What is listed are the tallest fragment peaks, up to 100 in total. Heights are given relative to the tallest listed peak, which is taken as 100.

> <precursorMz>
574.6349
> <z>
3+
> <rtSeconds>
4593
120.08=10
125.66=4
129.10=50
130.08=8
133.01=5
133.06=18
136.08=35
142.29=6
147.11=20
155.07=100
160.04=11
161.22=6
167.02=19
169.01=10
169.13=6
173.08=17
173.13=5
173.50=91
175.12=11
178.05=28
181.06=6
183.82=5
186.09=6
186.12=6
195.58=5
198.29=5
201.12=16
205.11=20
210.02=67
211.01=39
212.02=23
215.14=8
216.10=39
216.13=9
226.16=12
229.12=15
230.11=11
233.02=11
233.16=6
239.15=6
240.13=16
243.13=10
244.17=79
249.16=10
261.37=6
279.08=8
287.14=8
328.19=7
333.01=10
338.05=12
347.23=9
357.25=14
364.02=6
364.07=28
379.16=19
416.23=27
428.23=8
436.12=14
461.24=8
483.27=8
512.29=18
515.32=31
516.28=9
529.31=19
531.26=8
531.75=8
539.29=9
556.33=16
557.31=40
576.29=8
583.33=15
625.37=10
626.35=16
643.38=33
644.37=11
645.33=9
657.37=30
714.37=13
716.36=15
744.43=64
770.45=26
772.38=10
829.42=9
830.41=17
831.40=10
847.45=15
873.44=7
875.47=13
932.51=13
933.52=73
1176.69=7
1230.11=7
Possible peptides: {"QKYLEANMTQSALPK": "almost certain"}
Calculated monoisotopic mass: 1720.8818 Da
Explained intensity: 30%
Source protein: Obg-like ATPase 1 (Ola1, Q9CZ30)
Position in protein: 280-294
Neutral mass: 1720.883 Da
Stretches of unproven order: Q1-N7, S11-A12
Fragment annotation: 120.08 b(2)-H2O^2; 129.10 y(1)-H2O; 130.08 y(1)-NH3; 136.08 Imm-Y; 147.11 y(1); 226.16 y(2)-H2O; 239.15 b(2)-H2O; 240.13 b(2)-NH3; 244.17 y(2); 249.16 y(5)-H2O^2; 357.25 y(3); 515.32 y(5); 516.28 b(4)-NH3; 531.26 b(9)-H2O^2; 531.75 b(9)-NH3^2; 625.37 y(6)-H2O; 626.35 y(6)-NH3; 643.38 y(6); 645.33 b(5)-NH3; 716.36 b(6)-NH3; 744.43 y(7); 829.42 b(7)-H2O; 830.41 b(7)-NH3; 875.47 y(8)

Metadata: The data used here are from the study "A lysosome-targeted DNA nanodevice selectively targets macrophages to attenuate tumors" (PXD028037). The material is from Mus musculus. The protease here was trypsin. Acquisition details: instrument Orbitrap Fusion Lumos, fragmentation HCD.